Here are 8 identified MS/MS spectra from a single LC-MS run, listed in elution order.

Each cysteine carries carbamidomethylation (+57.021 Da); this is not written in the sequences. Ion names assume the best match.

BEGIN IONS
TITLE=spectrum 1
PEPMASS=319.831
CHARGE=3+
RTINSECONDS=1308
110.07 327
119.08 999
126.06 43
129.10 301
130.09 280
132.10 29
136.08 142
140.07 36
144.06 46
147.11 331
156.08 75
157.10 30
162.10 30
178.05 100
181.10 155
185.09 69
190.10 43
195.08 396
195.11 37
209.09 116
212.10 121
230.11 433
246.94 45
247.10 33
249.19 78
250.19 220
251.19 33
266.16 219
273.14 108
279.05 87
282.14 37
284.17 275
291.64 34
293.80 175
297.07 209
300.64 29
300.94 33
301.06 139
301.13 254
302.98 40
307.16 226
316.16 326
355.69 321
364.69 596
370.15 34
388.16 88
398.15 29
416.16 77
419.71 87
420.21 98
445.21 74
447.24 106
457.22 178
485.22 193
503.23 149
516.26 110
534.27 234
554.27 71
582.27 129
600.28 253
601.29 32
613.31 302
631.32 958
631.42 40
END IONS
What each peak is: 110.07: H immonium, 129.10: y1-H2O, 130.09: y1-NH3, 136.08: Y immonium, 147.11: y1, 157.10: internal PS-CO, 185.09: internal PS, 195.11: internal PP, 212.10: b2-H2O, 230.11: b2, 266.16: y2-H2O, 273.14: internal YH-CO, 282.14: internal PPS, 284.17: y2, 301.13: internal YH, 307.16: y5-H2O^2, 316.16: y5^2, 355.69: y6-H2O^2, 364.69: y6^2, 370.15: internal SYH-H2O, 388.16: internal SYH, 419.71: y7-H2O^2, 420.21: y7-NH3^2, 445.21: internal PPSY, 447.24: y3, 485.22: internal PSYH, 516.26: y4-H2O, 534.27: y4, 582.27: internal PPSYH, 613.31: y5-H2O, 631.32: y5
Putative IDs:
- TQPPSYHK (firm, 99%)
PTMs: none
From protein: Golgi reassembly-stacking protein 1 (GORASP1, Q9BQQ3)
Order not shown by the fragments: T1-Q2

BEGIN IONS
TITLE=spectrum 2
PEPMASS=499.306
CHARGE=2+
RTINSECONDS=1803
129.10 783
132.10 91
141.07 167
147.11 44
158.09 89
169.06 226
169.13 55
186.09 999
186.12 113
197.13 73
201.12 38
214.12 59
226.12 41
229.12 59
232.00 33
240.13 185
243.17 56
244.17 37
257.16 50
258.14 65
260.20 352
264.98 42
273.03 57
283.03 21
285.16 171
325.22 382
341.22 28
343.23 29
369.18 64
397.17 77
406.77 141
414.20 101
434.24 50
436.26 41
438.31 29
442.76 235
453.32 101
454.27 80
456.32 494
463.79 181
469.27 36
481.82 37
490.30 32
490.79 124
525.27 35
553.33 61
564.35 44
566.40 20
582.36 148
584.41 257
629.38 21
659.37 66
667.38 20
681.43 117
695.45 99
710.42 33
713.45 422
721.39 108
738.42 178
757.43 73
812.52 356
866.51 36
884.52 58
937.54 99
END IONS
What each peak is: 132.10: y1, 158.09: a2, 169.06: b2-NH3, 169.13: internal PV-CO, 186.09: b2, 186.12: internal NV-CO, 197.13: internal PV, 201.12: internal VE-CO, 214.12: internal NV, 229.12: internal VE, 240.13: internal EK-H2O, 243.17: y2-NH3, 257.16: a3, 258.14: internal EK, 260.20: y2, 285.16: b3, 325.22: internal KPV, 397.17: b4-NH3, 406.77: y7^2, 414.20: b4, 438.31: y4-H2O, 453.32: internal KPVK, 454.27: internal VEKP, 456.32: y4, 463.79: y8^2, 490.30: prec-H2O^2, 490.79: prec-NH3^2, 525.27: b5-NH3, 584.41: y5, 695.45: y6-H2O, 710.42: a7, 713.45: y6, 721.39: b7-NH3, 738.42: b7, 812.52: y7, 866.51: b8
Putative IDs:
- ANVEKPVKL (firm, 99%)
PTMs: none
From protein: Golgi reassembly-stacking protein 1 (GORASP1, Q9BQQ3)
Order not shown by the fragments: P6-V7

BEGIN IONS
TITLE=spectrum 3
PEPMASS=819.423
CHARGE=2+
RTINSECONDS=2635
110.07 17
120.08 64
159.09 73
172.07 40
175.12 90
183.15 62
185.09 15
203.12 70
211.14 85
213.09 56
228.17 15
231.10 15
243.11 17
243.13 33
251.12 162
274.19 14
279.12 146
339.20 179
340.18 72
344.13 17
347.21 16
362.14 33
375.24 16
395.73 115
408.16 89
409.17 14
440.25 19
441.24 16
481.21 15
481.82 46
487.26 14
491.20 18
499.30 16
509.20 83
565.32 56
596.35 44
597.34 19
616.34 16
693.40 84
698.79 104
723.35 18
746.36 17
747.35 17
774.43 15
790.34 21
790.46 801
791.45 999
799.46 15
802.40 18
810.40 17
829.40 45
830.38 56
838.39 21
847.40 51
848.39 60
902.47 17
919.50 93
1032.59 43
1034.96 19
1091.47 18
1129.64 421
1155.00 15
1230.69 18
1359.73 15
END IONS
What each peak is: 120.08: F immonium, 175.12: y1, 183.15: internal PL-CO, 211.14: internal PL, 213.09: internal ET-H2O, 231.10: internal ET, 243.13: internal LQ(deam), 251.12: a2, 279.12: b2, 344.13: internal MET-H2O, 362.14: internal MET, 395.73: y7^2, 408.16: b3, 441.24: internal ETPL, 481.21: a4, 491.20: b4-H2O, 499.30: y4, 509.20: b4, 565.32: y10^2, 596.35: y5, 616.34: internal PPPPVQ, 790.46: y7, 830.38: b7-H2O, 848.39: b7, 902.47: y8-NH3, 919.50: y8, 1032.59: y9, 1129.64: y10, 1230.69: y11, 1359.73: y12
Putative IDs:
- FMETPLQ(deam)PPPPVQR (firm, 99%)
PTMs: deamidation on Q7
From protein: Golgi reassembly-stacking protein 1 (GORASP1, Q9BQQ3)
Order not shown by the fragments: F1-M2, P11-Q13

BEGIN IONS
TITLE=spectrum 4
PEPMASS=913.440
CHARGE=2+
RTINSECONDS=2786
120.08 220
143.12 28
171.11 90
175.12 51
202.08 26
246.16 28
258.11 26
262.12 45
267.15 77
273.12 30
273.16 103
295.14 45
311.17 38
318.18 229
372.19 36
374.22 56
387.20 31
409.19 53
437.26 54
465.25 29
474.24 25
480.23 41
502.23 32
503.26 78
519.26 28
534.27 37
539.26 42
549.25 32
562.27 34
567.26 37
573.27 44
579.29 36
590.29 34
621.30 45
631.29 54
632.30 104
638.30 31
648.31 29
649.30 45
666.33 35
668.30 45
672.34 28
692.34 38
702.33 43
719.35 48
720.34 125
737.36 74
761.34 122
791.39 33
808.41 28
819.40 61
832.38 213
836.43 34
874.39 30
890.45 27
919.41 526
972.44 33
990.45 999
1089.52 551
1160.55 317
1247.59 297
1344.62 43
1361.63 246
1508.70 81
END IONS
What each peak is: 120.08: F immonium, 143.12: a2, 171.11: b2, 175.12: y1, 202.08: internal NS, 246.16: y2, 258.11: internal EQ, 262.12: internal FN, 267.15: internal FF-CO, 273.12: internal NSA, 295.14: internal FF, 318.18: b3, 372.19: internal NSAV, 374.22: y3, 409.19: internal FFN, 437.26: a4, 465.25: b4, 480.23: internal AFFN, 503.26: y4, 562.27: b5-NH3, 579.29: b5, 632.30: y5, 648.31: b6-H2O, 649.30: b6-NH3, 666.33: b6, 719.35: b7-H2O, 720.34: b7-NH3, 737.36: b7, 761.34: y6, 819.40: b8-NH3, 832.38: y7, 836.43: b8, 890.45: b9-NH3, 919.41: y8, 972.44: y9-H2O, 990.45: y9, 1089.52: y10, 1160.55: y11, 1247.59: y12, 1361.63: y13, 1508.70: y14
Putative IDs:
- VAFFNSAVASAEEEQAR (firm, 99%)
PTMs: none
Order not shown by the fragments: V1-A2

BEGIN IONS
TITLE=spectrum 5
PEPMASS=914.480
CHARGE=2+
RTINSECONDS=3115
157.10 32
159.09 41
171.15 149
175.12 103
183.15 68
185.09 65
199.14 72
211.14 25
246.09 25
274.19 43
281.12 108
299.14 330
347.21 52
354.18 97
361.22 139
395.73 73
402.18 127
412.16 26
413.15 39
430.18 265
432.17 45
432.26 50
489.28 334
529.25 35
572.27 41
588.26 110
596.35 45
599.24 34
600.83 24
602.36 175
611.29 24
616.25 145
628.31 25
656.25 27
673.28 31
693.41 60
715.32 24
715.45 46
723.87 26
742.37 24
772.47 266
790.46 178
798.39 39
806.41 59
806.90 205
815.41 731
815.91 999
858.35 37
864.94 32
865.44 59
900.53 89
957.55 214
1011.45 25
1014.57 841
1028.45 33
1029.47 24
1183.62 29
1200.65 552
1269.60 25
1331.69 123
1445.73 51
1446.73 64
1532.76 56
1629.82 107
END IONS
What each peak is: 157.10: internal PS-CO, 159.09: W immonium, 171.15: a2, 175.12: y1, 185.09: internal PS, 199.14: b2, 246.09: internal NM, 274.19: y2, 281.12: internal PSN-H2O, 299.14: internal PSN, 361.22: y3, 430.18: internal PSNM, 432.17: internal NMW, 432.26: y4, 489.28: y5, 600.83: y12^2, 602.36: y6, 611.29: b6-NH3, 616.25: internal PSNMW, 628.31: b6, 673.28: internal PSNMWG, 715.45: y7, 772.47: y8, 806.41: y16-H2O^2, 806.90: y16-NH3^2, 815.41: y16^2, 815.91: y16^2 M+1, 864.94: y17^2, 865.44: y17^2 M+1, 900.53: y9, 957.55: y10, 1014.57: y11, 1183.62: y12-NH3, 1200.65: y12, 1331.69: y13, 1445.73: y14, 1446.73: y14 M+1, 1532.76: y15, 1629.82: y16
Putative IDs:
- VVPSNMWGGQGLLGASVR (firm, 99%)
PTMs: none
From protein: Golgi reassembly-stacking protein 1 (GORASP1, Q9BQQ3)
Order not shown by the fragments: none

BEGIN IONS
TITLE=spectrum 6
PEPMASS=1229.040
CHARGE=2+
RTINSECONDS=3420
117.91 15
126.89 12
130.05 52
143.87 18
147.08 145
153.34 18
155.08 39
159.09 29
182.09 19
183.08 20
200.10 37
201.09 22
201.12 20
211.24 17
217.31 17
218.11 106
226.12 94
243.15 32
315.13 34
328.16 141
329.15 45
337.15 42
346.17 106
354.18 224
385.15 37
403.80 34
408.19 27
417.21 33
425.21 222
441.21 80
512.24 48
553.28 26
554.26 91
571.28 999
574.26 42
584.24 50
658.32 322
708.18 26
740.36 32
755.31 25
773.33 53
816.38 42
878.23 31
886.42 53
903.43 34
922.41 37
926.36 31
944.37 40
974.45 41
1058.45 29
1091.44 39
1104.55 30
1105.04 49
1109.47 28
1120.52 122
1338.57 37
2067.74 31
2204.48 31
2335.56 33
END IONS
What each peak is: 130.05: y1-NH3, 147.08: y1, 155.08: internal PG, 159.09: W immonium, 200.10: y2-H2O, 201.09: y2-NH3, 218.11: y2, 226.12: internal PGA, 315.13: b4, 328.16: y3-H2O, 329.15: y3-NH3, 346.17: y3, 354.18: internal PGAQ, 417.21: y4, 425.21: internal PGAQA, 554.26: y6-NH3, 571.28: y6, 584.24: b6-H2O, 658.32: y7, 773.33: y8, 886.42: y9, 944.37: b10-H2O, 1091.44: b11-H2O, 1109.47: b11, 1120.52: y11
Putative IDs:
- GGEATWSGSEFEVSFLDSPGAQAQ (good, 90%)
PTMs: none
From protein: Golgi reassembly-stacking protein 1 (GORASP1, Q9BQQ3)
Order not shown by the fragments: G1-A4, T5-F11, E12-V13, S14-F15, P19-G20

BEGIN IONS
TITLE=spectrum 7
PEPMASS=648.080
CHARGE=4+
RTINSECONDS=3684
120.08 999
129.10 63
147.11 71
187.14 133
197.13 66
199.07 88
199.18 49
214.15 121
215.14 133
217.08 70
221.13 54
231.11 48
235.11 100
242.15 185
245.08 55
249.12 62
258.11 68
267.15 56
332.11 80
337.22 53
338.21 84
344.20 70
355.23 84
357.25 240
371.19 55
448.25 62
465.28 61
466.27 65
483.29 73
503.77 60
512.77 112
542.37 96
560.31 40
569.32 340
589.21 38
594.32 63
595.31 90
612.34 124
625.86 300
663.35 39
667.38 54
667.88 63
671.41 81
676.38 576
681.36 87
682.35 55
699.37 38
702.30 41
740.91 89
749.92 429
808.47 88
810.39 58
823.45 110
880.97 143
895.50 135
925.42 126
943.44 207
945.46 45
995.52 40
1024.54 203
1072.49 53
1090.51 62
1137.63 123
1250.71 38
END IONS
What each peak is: 120.08: F immonium, 129.10: y1-H2O, 147.11: y1, 187.14: internal TL-CO, 197.13: internal TL-H2O, 199.07: internal ES-H2O, 214.15: a2, 215.14: internal TL, 217.08: internal ES, 221.13: internal FT-CO, 231.11: internal FT-H2O, 242.15: b2, 245.08: internal ED, 249.12: internal FT, 258.11: internal QE, 332.11: internal SED, 337.22: b3-H2O, 338.21: b3-NH3, 355.23: b3, 357.25: y3, 371.19: internal LQE, 448.25: y8^2, 465.28: b4-H2O, 466.27: b4-NH3, 483.29: b4, 503.77: y9-H2O^2, 512.77: y9^2, 542.37: y5, 560.31: y10-H2O^2, 569.32: y10^2, 594.32: b5-H2O, 595.31: b5-NH3, 612.34: b5, 625.86: y11^2, 667.38: y12-H2O^2, 667.88: y12-H2O^2 M+1, 671.41: y6, 676.38: y12^2, 681.36: b6-H2O, 699.37: b6, 740.91: y13-H2O^2, 749.92: y13^2, 808.47: y7, 810.39: b7-H2O, 823.45: y14^2, 880.97: y15^2, 895.50: y8, 925.42: b8-H2O, 943.44: b8, 1024.54: y9, 1072.49: b9-H2O, 1090.51: b9, 1137.63: y10, 1250.71: y11
Putative IDs:
- QILQESEDFFTLIESHEGKPLK via the M+1 peak (good, 90%)
PTMs: none
From protein: Golgi reassembly-stacking protein 1 (GORASP1, Q9BQQ3)
Order not shown by the fragments: Q1-I2, G18-K19, P20-L21

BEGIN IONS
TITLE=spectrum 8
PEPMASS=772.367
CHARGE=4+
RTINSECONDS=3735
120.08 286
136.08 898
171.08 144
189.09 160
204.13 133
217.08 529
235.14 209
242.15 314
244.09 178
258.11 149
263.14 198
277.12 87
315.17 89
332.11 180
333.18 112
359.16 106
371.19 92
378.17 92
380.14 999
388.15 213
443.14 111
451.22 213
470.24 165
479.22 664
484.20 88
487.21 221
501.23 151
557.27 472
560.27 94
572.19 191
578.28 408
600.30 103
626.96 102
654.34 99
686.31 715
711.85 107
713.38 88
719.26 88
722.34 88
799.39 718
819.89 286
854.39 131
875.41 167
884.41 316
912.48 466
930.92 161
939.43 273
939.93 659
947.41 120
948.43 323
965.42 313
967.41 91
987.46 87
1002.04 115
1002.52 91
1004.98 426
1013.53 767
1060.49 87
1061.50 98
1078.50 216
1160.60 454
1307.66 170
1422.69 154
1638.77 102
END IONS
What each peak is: 120.08: F immonium, 136.08: Y immonium, 189.09: a2, 204.13: y2, 217.08: b2, 235.14: internal YV-CO, 242.15: internal QI, 244.09: internal DQ, 258.11: internal QE, 263.14: internal YV, 315.17: y3-H2O, 332.11: internal SED, 333.18: y3, 359.16: internal VGSD, 371.19: internal LQE, 378.17: internal DYV, 380.14: b3, 388.15: internal GSDQ, 451.22: a4, 470.24: y4, 479.22: b4, 557.27: y5, 560.27: b5-H2O, 578.28: b5, 654.34: y11^2, 686.31: y6, 711.85: y12^2, 722.34: b7, 799.39: y7, 819.89: y14^2, 875.41: y15-H2O^2, 884.41: y15^2, 912.48: y8, 939.43: y16-H2O^2, 939.93: y16-NH3^2, 947.41: b9-H2O, 948.43: y16^2, 965.42: b9, 1004.98: y17^2, 1013.53: y9, 1060.49: b10-H2O, 1061.50: y18^2, 1078.50: b10, 1160.60: y10, 1307.66: y11, 1422.69: y12, 1638.77: y14
Putative IDs:
- TDYVVGSDQILQESEDFFTLIESHEGK (firm, 99%)
PTMs: none
From protein: Golgi reassembly-stacking protein 1 (GORASP1, Q9BQQ3)
Order not shown by the fragments: T1-D2, G6-S7, D8-Q9, S14-E15, G26-K27

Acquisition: Taxon: Homo sapiens. Fragmented using HCD.